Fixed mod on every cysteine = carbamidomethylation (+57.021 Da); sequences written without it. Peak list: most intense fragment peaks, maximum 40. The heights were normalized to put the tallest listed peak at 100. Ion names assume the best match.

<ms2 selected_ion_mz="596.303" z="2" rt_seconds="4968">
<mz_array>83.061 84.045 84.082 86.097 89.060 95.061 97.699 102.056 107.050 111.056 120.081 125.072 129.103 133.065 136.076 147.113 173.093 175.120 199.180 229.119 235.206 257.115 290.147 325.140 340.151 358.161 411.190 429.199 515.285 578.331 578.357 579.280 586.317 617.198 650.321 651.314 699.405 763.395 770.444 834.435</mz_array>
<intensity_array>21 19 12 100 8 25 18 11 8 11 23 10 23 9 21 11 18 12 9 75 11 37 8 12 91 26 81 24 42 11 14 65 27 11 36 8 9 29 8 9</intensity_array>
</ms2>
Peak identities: 147.113 y1 | 579.280 y5 | 290.147 y5++ | 650.321 y6 | 763.395 y7 | 834.435 y8 | 257.115 b2 | 358.161 b3 | 429.199 b4 | 129.103 y1-H2O | 515.285 y5-CH4SO | 586.317 y6-CH4SO | 699.405 y7-CH4SO | 770.444 y8-CH4SO | 340.151 b3-H2O | 411.190 b4-H2O | 229.119 a2 | 173.093 internal TA | 84.045 imm(E-H2O) | 84.082 imm(K-NH3) | 86.097 imm(L/I) | 102.056 imm(E)
Proposed sequence: (fo)-EVTALAPSTM(ox)K
Confidence in the match: 85%
Molecular formula: C50H86N12O19S | Monoisotopic mass: 1190.5853 Da | Explained intensity: 76% | Backbone bonds with an ion: 6 of 10 | Order not fixed by the main ion series: E1-V2, P7-M10

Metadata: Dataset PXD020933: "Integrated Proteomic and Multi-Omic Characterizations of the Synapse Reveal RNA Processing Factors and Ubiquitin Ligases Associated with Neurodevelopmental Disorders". Species in the dataset: Homo sapiens and Mus musculus. Proteins were digested with trypsin. Instrument used: Q Exactive. Fragmentation used: HCD.